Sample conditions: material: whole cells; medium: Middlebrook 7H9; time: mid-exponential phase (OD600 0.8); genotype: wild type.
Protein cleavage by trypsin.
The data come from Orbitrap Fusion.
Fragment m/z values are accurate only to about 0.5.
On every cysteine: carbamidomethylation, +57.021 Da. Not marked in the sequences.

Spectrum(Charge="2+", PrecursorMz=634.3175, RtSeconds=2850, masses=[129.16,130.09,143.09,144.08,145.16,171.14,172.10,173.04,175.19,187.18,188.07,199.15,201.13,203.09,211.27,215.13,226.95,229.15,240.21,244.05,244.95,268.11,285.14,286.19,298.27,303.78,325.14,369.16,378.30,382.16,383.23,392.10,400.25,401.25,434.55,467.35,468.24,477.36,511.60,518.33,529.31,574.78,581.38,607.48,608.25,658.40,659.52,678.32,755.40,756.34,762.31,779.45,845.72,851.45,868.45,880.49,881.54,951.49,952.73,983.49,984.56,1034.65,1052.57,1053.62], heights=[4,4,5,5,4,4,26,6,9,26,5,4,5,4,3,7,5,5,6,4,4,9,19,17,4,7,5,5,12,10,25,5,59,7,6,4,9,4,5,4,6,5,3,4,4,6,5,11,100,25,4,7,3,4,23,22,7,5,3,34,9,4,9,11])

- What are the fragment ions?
  175.19 y1 +R | 529.31 y5 | 658.40 y6 +E | 755.40 y7 +P | 378.30 y7^2 | 983.49 y9 +DL | 172.10 b2 +NG | 285.14 b3 +L | 229.15 y2-NH3 | 268.11 b3-NH3 | 382.16 b4-H2O | 383.23 y4-NH3 or b4-NH3 | 400.25 y4 or b4 | 868.45 y8 or b8 | 756.34 y7 isotope | 984.56 y9 isotope

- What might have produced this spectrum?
  NGLDLPEEPGAR
Estimated probability: 0.99

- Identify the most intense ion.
  That's y7 at m/z 755.40, in other words the last 7 residues (PEEPGAR), charge 1+.

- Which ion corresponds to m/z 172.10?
  The peak at m/z 172.10 is assigned to b2, which represents the first 2 residues (NG), charge 1+.

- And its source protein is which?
  Flavin-containing monooxygenase FMO (MSMEI_1641, I7FGZ2), residues 300 to 311.

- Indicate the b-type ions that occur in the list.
  b2 and b3.